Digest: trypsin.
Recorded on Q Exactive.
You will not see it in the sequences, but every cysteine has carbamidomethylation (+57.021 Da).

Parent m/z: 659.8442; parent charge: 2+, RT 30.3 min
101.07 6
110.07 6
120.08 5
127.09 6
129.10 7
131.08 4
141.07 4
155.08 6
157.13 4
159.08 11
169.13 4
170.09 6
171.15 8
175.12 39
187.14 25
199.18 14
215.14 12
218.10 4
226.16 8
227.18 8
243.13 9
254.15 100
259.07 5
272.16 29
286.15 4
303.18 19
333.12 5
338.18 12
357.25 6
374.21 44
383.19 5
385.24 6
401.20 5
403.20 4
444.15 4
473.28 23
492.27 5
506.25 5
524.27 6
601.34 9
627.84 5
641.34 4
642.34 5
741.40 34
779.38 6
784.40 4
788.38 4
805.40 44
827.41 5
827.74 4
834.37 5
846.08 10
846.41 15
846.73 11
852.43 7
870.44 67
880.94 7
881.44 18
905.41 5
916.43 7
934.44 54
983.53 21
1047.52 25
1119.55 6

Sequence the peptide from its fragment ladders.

With m/z 659.8442 and charge 2+, the precursor has a neutral mass of 1317.674 Da.

y ions read from the C-terminal end; the starting point is water plus a proton (19.018):
y1 175.12: +156.10 = R
y2 303.18: +128.06 = Q
y3 374.21: +71.03 = A
y4 473.28: +99.07 = V
y5 601.34: +128.06 = Q
y7 805.40: +204.06 = a gap that may be G + M(+15.99) (this step gives no order)
y8 934.44: +129.04 = E
y9 1047.52: +113.08 = L/I
Step from the final y ion to the whole peptide (MH+): 271.16 = a stretch that the mass alone does not identify

b ladder, starting at 1.007 for a proton, read from the N-terminus:
b2 159.08: +158.07 = a gap that may be A + S, or G + T (this step gives no order)
b3 272.16: +113.08 = L/I
b4 385.24: +113.08 = L/I
b? 846.41: +461.17 = a stretch that the mass alone does not identify

Together the steps give [158.07 Da]LLE[204.06 Da]QVAQR, with each open stretch written as its mass. L stands for leucine or isoleucine, which have the same mass.

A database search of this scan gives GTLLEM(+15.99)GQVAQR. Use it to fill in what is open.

158.07 Da is GT, whose residues add up to 158.069.
204.06 Da is M(+15.99)G, whose residues add up to 204.057.
The peptide's calculated mass is 1317.671 Da.

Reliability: 0.99
Annotated peaks:
254.15  b3-H2O
870.44  y8-CH4SO
934.44  y8
805.40  y7
374.21  y3
175.12  y1
741.40  y7-CH4SO
272.16  b3
187.14  int TL-CO
1047.52  y9
473.28  y4
983.53  y9-CH4SO
303.18  y2
846.41  b8
199.18  int LL-CO
215.14  int TL
159.08  b2
601.34  y5
243.13  int LE
227.18  int LL
916.43  y8-H2O
524.27  y9++
101.07  immonium Q
385.24  b4
357.25  a4
492.27  y9-CH4SO++
627.84  p-CH4SO++
333.12  int M(+15.99)GQ
641.34  y6-NH3
141.07  b2-H2O
131.08  a2
403.20  y7++
286.15  y2-NH3